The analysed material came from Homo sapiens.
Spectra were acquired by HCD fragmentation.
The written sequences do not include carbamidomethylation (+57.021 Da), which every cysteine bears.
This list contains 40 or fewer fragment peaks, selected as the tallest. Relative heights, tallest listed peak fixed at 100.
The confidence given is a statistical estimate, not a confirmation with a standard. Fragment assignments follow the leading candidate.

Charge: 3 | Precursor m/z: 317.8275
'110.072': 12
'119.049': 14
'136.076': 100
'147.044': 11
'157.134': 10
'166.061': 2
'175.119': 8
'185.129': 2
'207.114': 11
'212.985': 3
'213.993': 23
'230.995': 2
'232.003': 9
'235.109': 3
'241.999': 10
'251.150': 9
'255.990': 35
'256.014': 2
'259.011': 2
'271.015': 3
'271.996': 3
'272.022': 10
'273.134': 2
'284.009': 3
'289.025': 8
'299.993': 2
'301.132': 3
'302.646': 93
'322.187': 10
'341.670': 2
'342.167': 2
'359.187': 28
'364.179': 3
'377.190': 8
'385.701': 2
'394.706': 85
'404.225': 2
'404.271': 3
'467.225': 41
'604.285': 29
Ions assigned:
136.08	imm(Y)
302.65	y4 2+
394.71	y6 2+
467.23	y3
604.29	y4
359.19	y5 2+
110.07	imm(H)
207.11	a2
157.13	int(AL-CO)
322.19	int(ALH)
251.15	int(LH)
175.12	y1
235.11	b2
301.13	int(HY)
185.13	int(AL)
273.13	int(HY-CO)
385.70	y6-H2O 2+
First choice: YALHYER (confidence 0.99)
Modifications: none
Precursor error: -0.4 ppm
Matched intensity: 73%
Backbone bonds with an ion: 5 of 6
Protein's organism: Homo sapiens